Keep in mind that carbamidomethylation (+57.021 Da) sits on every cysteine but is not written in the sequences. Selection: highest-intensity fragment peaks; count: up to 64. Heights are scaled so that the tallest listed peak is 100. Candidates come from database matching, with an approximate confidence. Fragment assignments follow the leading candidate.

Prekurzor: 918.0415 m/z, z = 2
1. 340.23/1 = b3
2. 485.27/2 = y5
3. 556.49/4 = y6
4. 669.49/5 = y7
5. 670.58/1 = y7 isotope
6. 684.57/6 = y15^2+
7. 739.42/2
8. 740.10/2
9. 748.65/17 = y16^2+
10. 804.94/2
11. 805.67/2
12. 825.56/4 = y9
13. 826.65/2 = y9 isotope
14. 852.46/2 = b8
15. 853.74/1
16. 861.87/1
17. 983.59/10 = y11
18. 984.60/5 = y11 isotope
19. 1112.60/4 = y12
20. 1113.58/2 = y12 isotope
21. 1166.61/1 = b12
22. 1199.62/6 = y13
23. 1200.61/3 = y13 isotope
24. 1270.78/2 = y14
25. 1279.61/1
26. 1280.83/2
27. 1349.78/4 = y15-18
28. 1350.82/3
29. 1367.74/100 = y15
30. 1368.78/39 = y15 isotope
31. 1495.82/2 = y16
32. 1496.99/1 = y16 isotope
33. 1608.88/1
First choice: ILLKPASEGTGVIAGGPVR, 99%
Molecular formula: C82H143N23O24
Intensity explained: 93%
Bonds covered: 10 of 18
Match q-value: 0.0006
Measured neutral mass: 1834.068 Da

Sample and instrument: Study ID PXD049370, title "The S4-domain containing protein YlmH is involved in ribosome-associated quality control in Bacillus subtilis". Material from Bacillus subtilis subsp. subtilis str. 168 was analysed. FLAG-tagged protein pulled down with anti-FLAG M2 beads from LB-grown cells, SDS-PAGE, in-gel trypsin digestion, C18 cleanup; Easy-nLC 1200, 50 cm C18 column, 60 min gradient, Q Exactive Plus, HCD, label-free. Sample details: strain: 168; material: cells; medium: LB; extract: anti-FLAG affinity pull-down, in-gel tryptic digest. The digestion used trypsin. Acquisition instrument: Q Exactive Plus. Fragment m/z values are accurate only to about 0.5.